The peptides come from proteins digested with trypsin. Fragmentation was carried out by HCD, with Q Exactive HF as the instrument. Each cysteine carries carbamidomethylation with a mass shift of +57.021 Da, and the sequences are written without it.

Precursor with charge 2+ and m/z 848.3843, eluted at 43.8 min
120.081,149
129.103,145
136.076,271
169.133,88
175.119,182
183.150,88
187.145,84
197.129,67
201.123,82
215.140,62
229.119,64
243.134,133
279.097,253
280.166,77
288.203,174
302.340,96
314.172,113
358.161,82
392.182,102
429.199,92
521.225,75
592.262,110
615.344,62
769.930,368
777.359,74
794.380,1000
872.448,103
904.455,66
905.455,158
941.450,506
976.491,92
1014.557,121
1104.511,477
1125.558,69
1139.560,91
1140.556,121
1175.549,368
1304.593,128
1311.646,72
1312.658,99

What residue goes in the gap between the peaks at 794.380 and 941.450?
The difference is 147.070, which corresponds to phenylalanine (F), residue mass 147.068.

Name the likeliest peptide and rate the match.
  YDLEAYFPGSNTYR | 0.99

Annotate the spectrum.
175.119 -> y1, 794.380 -> y7, 941.450 -> y8, 1104.511 -> y9, 1175.549 -> y10, 1304.593 -> y11, 279.097 -> b2, 392.182 -> b3, 521.225 -> b4, 592.262 -> b5, 777.359 -> y7-NH3, 201.123 -> internal DL-CO, 215.140 -> internal LE-CO, 229.119 -> internal DL, 243.134 -> internal LE, 314.172 -> internal LEA, 358.161 -> internal DLE, 429.199 -> internal DLEA, 120.081 -> imm F, 136.076 -> imm Y

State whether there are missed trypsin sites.
Zero.